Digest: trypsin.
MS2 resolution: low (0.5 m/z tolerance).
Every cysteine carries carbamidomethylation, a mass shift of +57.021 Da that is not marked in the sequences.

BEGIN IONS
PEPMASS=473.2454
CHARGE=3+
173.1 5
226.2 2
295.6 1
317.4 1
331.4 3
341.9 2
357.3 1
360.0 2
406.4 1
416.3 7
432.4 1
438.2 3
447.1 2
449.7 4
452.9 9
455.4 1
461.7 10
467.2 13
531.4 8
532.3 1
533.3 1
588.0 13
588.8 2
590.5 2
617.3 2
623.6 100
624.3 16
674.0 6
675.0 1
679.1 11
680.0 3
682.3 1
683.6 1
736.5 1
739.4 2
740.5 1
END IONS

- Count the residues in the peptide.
  Residue count: 14.

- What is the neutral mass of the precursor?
  (m/z − 1.00728) × 3 = 1416.714 Da.

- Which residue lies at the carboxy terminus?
  K = lysine.

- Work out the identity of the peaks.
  {"y4": 438.2, "y7 +GPF": 739.4, "y10++ +NHA": 531.4, "y11++ +L": 588.0, "y12++ +A": 623.6, "y13++ +T": 674.0, "y13+++": 449.7, "b2 +AT": 173.1, "p-H2O+++": 467.2, "y7 M+1": 740.5}

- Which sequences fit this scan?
  1. ATALNHAGPFSGFK 0.99

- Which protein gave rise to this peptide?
  Cytochrome b-c1 complex subunit 2, mitochondrial (A0A8W8MH45), residues 80 to 93 (other genes whose proteins hold it: 2).

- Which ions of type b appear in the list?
  b2.

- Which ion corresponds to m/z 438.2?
  It is y4 at m/z 438.2: the last 4 residues (SGFK), charge 1+.